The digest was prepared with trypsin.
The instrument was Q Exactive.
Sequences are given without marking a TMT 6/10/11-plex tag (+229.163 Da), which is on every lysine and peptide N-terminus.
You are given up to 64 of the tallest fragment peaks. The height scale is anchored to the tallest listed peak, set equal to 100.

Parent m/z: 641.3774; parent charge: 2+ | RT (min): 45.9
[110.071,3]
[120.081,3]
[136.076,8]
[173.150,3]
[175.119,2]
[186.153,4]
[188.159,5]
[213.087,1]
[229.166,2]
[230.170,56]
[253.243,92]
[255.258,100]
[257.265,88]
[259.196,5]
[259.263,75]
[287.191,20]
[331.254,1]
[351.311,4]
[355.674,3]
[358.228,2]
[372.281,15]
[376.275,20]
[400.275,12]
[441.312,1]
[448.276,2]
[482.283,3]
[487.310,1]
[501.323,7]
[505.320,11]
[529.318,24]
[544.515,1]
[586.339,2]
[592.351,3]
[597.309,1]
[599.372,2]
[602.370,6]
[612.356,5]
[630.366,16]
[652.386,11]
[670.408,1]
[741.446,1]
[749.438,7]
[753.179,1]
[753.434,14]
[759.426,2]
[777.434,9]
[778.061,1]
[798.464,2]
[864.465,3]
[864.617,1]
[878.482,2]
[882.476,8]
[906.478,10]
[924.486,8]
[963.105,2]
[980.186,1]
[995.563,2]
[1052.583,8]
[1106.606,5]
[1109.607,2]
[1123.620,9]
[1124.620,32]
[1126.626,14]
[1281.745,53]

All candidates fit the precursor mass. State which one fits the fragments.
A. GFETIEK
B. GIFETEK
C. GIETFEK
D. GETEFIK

Best fit: C

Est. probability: 0.99
Assignments: 120.081 (imm F), 230.170 (tag ion), 259.196 (a1+), 287.191 (b1+), 372.281 (a2+), 376.275 (y1+), 400.275 (b2+), 487.310 (y2-H2O+), 501.323 (a3+), 505.320 (y2+), 529.318 (b3+), 602.370 (a4+), 612.356 (b4-H2O+), 630.366 (b4+), 652.386 (y3+), 749.438 (a5+), 753.434 (y4+), 759.426 (b5-H2O+), 777.434 (b5+), 864.465 (y5-H2O+), 878.482 (a6+), 882.476 (y5+), 906.478 (b6+), 995.563 (y6+), 1281.745 (precursor+)